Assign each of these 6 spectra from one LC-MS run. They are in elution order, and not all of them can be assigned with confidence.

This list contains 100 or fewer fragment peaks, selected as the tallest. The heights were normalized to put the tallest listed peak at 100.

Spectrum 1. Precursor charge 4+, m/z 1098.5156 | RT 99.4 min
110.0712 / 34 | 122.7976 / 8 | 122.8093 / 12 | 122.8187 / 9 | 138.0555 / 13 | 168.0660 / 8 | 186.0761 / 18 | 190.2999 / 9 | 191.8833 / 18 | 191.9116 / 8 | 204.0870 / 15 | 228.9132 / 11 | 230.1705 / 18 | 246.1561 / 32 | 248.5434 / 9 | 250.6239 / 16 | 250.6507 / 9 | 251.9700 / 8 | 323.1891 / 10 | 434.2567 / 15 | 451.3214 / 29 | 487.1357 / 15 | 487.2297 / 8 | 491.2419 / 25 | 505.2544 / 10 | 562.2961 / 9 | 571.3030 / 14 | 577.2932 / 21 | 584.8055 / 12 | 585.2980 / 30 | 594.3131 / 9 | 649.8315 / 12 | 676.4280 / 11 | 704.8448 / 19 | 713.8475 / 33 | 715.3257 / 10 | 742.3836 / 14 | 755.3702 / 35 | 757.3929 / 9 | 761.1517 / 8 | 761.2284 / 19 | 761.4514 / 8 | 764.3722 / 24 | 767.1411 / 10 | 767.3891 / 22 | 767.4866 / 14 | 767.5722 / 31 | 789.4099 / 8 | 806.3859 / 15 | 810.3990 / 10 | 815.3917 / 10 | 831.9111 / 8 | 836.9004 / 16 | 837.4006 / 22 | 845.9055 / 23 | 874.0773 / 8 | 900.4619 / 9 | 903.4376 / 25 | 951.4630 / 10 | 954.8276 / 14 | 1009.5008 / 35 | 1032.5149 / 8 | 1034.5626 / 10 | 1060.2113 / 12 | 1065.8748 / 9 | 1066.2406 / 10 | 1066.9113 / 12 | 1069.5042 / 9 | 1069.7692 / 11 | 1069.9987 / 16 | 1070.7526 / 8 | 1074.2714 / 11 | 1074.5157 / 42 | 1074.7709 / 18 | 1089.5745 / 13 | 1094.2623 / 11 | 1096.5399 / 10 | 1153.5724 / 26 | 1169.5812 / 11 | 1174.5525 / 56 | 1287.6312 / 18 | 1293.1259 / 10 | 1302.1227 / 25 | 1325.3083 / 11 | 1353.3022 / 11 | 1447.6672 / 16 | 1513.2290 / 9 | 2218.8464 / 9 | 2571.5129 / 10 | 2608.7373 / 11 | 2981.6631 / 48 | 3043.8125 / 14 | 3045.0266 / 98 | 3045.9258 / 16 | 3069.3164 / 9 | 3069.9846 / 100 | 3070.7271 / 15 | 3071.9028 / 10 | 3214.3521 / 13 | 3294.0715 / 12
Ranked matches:
  [TMTpro]-LQQENN[Deamidated]HQET[Phospho]YPLSVSPVENNHC[Carbamidomethyl]LPSSPWQESTR (0.30)
  [TMTpro]-LQQEN[Deamidated]NHQET[Phospho]YPLSVSPVENNHC[Carbamidomethyl]LPSSPWQESTR (0.30)
  [TMTpro]-LQ[Deamidated]QENNHQET[Phospho]YPLSVSPVENNHC[Carbamidomethyl]LPSSPWQESTR (0.05)
  something unlisted (0.35)
Peak identities for the first candidate: 806.3859: y6 | 903.4376: y7 | 1174.5525: y10 | 1287.6312: y11 | 1447.6672: y12 | 1069.5042: y18^2+ | 1032.5149: b6 | 1169.5812: b7 | 585.2980: b7^2+ | 713.8475: b9^2+ | 487.2297: y8-NH3^2+ | 715.3257: y12-H2O^2+ | 1302.1227: y23-H2O^2+ | 900.4619: b5-NH3 | 704.8448: b9-H2O^2+ | 755.3702: b10-H3PO4^2+ | 836.9004: b11-H3PO4^2+ | 1094.2623: prec-NH3^4+ | 110.0712: imm. H | 837.4006: b11-H3PO4^2+ iso1 | 1069.9987: y18^2+ iso1

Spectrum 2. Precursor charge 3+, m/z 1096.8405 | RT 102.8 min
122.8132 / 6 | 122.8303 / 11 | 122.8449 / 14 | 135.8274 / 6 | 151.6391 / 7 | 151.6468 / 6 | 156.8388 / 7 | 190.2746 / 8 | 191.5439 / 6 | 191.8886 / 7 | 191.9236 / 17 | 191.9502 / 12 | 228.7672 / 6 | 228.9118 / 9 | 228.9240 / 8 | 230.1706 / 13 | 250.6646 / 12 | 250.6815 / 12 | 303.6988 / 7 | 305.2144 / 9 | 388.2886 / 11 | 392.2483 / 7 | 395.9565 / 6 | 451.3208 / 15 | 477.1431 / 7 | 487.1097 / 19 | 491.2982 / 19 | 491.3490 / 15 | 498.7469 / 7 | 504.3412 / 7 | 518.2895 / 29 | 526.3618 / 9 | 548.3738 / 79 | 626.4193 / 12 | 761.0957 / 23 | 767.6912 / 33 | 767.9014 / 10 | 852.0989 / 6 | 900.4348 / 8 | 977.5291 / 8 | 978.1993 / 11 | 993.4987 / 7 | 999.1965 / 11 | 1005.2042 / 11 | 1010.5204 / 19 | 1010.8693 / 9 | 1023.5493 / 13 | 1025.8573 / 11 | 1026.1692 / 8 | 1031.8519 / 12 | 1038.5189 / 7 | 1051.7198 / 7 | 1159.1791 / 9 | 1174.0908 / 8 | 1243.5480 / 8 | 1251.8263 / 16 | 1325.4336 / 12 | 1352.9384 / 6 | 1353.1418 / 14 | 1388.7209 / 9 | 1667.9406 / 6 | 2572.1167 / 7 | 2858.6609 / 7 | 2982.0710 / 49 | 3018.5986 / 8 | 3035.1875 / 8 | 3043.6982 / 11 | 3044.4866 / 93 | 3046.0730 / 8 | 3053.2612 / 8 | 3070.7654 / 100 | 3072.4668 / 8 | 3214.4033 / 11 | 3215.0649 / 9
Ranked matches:
  [TMTpro]-SGS[Phospho]PS[Phospho]DNS[Phospho]GAEEM[Oxidation]EVSLAK[TMTpro]PK[TMTpro] (0.85)
  something unlisted (0.15)
Backbone bonds with an ion: 5 of 20
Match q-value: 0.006
Order not shown by the fragments: G2-V15, S16-L17, A18-K19
Peak identities: 451.3208: y1 | 548.3738: y2 | 1051.7198: y4 | 526.3618: y4^2+ | 1251.8263: y6 | 626.4193: y6^2+ | 392.2483: b1 | 518.2895: b3-H3PO4 | 305.2144: cleaved tag

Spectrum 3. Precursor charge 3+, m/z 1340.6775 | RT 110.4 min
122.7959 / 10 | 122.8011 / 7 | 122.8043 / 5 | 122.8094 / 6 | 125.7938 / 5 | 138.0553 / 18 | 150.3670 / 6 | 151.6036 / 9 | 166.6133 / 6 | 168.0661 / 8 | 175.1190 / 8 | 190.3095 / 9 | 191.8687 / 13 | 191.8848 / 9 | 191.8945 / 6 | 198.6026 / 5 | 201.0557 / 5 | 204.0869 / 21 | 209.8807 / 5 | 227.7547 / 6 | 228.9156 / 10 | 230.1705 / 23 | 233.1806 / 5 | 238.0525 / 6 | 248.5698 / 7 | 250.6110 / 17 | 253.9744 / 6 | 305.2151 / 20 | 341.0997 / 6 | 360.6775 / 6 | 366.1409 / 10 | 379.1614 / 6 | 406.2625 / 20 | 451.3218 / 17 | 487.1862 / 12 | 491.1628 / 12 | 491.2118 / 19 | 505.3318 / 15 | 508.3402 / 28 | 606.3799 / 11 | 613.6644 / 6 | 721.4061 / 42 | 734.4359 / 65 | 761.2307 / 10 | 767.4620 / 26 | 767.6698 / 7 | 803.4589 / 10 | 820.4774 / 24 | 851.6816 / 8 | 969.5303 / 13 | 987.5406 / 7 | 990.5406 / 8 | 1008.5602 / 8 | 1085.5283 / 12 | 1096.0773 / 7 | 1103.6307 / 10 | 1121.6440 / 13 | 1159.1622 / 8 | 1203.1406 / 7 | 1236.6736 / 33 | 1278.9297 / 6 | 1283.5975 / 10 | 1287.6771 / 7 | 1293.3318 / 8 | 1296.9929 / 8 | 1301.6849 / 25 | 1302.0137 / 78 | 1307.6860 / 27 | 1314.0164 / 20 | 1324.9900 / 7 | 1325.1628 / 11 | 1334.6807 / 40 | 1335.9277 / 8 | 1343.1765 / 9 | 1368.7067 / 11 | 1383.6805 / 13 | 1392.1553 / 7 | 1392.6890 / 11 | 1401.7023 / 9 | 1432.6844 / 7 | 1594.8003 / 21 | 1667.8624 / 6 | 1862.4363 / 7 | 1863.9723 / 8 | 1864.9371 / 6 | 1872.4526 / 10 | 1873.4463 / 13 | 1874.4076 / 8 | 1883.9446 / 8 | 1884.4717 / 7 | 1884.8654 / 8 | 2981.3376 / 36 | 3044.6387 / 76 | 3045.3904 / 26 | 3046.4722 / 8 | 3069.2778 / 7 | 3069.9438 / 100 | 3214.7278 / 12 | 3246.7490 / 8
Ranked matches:
  [TMTpro]-TVTDVSTIDGNAAELVSGRPLSDTTEPSS[Phospho]PEGK[TMTpro] with an M+1 precursor (0.85)
  [TMTpro]-TVTDVSTIDGNAAELVSGRPLSDTTEPS[Phospho]SPEGK[TMTpro] with an M+1 precursor (0.05)
The peaks do not settle the modification site.
Backbone bonds with an ion: 13 of 32
Order not shown by the fragments: S6-T7, G10-R19, P20-E26, P27-S29, P30-E31
Peak identities for the first candidate: 451.3218: y1 | 508.3402: y2 | 734.4359: y4 | 1085.5283: y7 | 1392.1553: y24^2+ | 406.2625: b1 | 505.3318: b2 | 606.3799: b3 | 721.4061: b4 | 820.4774: b5 | 1008.5602: b7 | 1121.6440: b8 | 1236.6736: b9 | 1096.0773: b19^2+ | 803.4589: y5-H3PO4 | 987.5406: y7-H3PO4 | 1343.1765: y24-H3PO4^2+ | 1383.6805: y24-NH3^2+ | 990.5406: b7-H2O | 1103.6307: b8-H2O | 1307.6860: prec-H3PO4^3+ | 1334.6807: prec-NH3^3+ | 305.2151: cleaved tag

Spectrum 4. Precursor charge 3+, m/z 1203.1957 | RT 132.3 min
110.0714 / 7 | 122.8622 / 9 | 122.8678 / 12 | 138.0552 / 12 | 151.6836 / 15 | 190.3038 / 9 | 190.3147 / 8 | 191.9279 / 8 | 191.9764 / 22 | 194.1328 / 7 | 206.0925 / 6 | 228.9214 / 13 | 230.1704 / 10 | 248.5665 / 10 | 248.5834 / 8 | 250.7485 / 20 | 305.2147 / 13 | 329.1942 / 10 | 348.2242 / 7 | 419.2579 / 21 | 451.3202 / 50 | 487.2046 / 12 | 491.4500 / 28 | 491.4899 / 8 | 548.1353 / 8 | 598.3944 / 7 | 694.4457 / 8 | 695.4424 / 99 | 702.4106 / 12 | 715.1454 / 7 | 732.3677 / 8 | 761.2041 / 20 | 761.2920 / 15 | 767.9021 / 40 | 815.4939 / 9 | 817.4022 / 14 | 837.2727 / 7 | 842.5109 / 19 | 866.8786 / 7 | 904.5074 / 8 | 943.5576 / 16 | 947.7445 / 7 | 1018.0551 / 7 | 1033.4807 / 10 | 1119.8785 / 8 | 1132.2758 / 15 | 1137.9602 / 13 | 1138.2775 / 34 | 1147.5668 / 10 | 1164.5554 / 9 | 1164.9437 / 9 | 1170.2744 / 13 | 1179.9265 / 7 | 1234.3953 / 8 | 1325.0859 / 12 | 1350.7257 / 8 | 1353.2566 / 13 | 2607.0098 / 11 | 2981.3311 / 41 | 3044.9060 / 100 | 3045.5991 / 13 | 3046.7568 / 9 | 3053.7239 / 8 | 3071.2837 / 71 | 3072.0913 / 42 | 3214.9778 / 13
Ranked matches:
  [TMTpro]-N[Deamidated]GAES[Phospho]ASEGEGGDGNSGSADSSADGLTFPFK[TMTpro] (0.55)
  something unlisted (0.45)
Peak identities: 451.3202: y1 | 598.3944: y2 | 695.4424: y3 | 348.2242: y3^2+ | 842.5109: y4 | 943.5576: y5 | 817.4022: b6-H3PO4 | 1033.4807: b8-H3PO4 | 305.2147: cleaved tag

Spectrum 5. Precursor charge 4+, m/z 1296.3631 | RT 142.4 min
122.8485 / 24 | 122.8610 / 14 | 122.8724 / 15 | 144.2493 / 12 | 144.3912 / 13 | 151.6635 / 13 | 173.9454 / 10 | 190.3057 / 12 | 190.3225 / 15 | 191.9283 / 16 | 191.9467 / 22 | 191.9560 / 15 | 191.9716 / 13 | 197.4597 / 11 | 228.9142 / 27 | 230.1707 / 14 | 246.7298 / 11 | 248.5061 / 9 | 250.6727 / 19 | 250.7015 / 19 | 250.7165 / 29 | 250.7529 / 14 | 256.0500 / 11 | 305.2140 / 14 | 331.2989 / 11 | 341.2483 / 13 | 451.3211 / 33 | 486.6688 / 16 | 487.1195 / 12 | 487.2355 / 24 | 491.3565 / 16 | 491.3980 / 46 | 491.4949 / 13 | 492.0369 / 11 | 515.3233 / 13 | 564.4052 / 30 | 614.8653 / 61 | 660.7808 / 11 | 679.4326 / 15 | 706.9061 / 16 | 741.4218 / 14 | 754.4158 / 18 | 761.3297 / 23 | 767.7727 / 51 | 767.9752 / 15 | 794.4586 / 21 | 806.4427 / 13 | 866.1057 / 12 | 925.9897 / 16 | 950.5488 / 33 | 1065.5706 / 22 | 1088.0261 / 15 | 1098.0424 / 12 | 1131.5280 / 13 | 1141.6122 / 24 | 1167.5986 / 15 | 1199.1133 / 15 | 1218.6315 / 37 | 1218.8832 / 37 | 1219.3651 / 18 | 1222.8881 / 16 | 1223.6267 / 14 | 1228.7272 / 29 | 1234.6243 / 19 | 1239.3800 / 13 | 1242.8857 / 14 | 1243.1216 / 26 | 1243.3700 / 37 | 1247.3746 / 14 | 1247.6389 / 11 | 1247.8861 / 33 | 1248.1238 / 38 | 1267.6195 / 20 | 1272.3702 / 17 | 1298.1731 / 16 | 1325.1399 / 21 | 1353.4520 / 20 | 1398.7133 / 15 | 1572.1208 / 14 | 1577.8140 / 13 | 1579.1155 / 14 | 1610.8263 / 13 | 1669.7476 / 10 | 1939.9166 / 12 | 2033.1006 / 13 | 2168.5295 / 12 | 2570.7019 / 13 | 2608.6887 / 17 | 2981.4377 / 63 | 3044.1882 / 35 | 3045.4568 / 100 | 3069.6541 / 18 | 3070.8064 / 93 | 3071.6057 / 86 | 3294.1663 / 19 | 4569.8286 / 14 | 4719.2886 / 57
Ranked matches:
  [TMTpro]-K[TMTpro]SFEQPSS[Phospho]EAS[Phospho]VEDSIQADLK[TMTpro]S[Phospho]DEELDDGVDDLK[TMTpro] (0.35)
  [TMTpro]-K[TMTpro]SFEQPSS[Phospho]EASVEDS[Phospho]IQADLK[TMTpro]S[Phospho]DEELDDGVDDLK[TMTpro] (0.20)
  [TMTpro]-K[TMTpro]SFEQPSS[Phospho]EAS[Phospho]VEDS[Phospho]IQADLK[TMTpro]SDEELDDGVDDLK[TMTpro] (0.15)
  [TMTpro]-K[TMTpro]SFEQPSSEAS[Phospho]VEDS[Phospho]IQADLK[TMTpro]S[Phospho]DEELDDGVDDLK[TMTpro] (0.05)
  something unlisted (0.25)
The peaks do not settle the modification site.
Peak identities for the first candidate: 451.3211: y1 | 564.4052: y2 | 679.4326: y3 | 794.4586: y4 | 950.5488: y6 | 1065.5706: y7 | 1228.7272: b5 | 614.8653: b5^2+ | 706.9061: b7^2+ | 1298.1731: y18-H3PO4^2+ | 741.4218: b8-H3PO4^2+ | 305.2140: cleaved tag

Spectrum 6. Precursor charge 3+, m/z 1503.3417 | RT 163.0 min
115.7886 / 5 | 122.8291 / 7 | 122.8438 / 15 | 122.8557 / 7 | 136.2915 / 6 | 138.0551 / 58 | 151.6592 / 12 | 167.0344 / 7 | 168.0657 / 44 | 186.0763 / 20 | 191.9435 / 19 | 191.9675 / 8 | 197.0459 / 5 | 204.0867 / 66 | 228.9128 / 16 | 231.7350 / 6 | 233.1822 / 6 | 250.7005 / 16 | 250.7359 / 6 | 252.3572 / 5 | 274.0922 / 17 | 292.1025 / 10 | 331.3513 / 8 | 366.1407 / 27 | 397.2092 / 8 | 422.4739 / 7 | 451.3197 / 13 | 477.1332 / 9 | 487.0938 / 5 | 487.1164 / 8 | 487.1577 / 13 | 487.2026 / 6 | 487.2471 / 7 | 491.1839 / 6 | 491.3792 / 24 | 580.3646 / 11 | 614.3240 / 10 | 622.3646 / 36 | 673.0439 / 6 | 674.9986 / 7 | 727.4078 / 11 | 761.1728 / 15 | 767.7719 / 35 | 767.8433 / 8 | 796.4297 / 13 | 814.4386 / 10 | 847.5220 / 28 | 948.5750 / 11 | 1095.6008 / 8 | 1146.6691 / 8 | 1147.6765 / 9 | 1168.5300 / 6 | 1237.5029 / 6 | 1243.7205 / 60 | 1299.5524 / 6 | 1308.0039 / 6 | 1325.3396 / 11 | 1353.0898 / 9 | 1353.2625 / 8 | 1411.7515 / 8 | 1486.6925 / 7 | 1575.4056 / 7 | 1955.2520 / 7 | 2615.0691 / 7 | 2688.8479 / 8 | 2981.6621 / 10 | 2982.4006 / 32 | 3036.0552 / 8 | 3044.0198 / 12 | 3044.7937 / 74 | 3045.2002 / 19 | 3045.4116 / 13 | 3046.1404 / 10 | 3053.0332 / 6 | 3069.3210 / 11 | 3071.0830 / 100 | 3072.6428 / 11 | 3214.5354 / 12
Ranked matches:
  [TMTpro]-GHDLSPLAS[Phospho]DILTNTS[Phospho]GS[Phospho]M[Oxidation]DEGDDYLPPTTPAVEK[TMTpro] (0.10)
  [TMTpro]-GHDLSPLAS[Phospho]DILT[Phospho]NTS[Phospho]GSM[Oxidation]DEGDDYLPPTTPAVEK[TMTpro] (0.05)
  [TMTpro]-GHDLSPLAS[Phospho]DILTNT[Phospho]S[Phospho]GSM[Oxidation]DEGDDYLPPTTPAVEK[TMTpro] (0.05)
  [TMTpro]-GHDLSPLAS[Phospho]DILT[Phospho]NTSGS[Phospho]M[Oxidation]DEGDDYLPPTTPAVEK[TMTpro] (0.05)
  something unlisted (0.75)
The peaks do not settle the modification site.
Peak identities for the first candidate: 451.3197: y1 | 580.3646: y2 | 847.5220: y5 | 948.5750: y6 | 1146.6691: y8 | 1243.7205: y9 | 622.3646: y9^2+ | 614.3240: b3 | 727.4078: b4 | 814.4386: b5 | 1095.6008: b8 | 796.4297: b5-H2O | 1147.6765: y8 iso1

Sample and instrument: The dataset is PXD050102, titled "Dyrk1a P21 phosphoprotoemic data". This one is from Mus musculus. Whole brains snap-frozen, trypsin-digested, fractionated by solid-phase extraction; phosphopeptides enriched by site-specific antibody immunoaffinity (protein A beads); LC-MS/MS on Orbitrap Fusion. Sample details: material: whole brain; time: postnatal day 21; extract: phosphopeptide immunoaffinity enrichment. The proteins were cleaved with trypsin. Data were collected with HCD fragmentation on Orbitrap Fusion.